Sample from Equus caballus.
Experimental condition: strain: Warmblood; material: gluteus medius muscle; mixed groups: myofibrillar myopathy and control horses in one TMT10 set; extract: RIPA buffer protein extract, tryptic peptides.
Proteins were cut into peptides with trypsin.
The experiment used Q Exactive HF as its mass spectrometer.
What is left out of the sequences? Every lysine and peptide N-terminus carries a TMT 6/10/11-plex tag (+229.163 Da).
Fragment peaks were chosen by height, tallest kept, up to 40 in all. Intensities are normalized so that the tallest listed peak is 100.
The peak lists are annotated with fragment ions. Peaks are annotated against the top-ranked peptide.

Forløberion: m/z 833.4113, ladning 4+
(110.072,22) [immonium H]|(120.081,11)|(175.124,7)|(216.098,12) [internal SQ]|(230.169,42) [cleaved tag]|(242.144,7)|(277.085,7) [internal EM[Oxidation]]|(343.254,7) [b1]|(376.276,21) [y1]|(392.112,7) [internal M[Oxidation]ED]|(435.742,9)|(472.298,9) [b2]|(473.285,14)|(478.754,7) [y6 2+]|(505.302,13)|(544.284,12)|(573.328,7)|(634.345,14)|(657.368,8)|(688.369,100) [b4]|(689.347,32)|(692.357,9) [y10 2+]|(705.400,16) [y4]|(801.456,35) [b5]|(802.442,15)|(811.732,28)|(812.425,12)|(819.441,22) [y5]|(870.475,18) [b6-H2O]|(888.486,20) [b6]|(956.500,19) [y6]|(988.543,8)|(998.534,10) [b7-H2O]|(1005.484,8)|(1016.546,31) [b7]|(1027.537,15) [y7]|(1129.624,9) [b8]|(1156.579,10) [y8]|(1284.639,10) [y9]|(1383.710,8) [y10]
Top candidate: LETDISQLQGEM[Oxidation]EDIVQEAHNAEEK, 0.99
PTMs: oxidation on M12; Formula: C134[13C]8H230N34[15N]2O53S; Precursor error: -5.3 ppm; Bonds covered: 15 of 24; Neutral mass: 3329.616 Da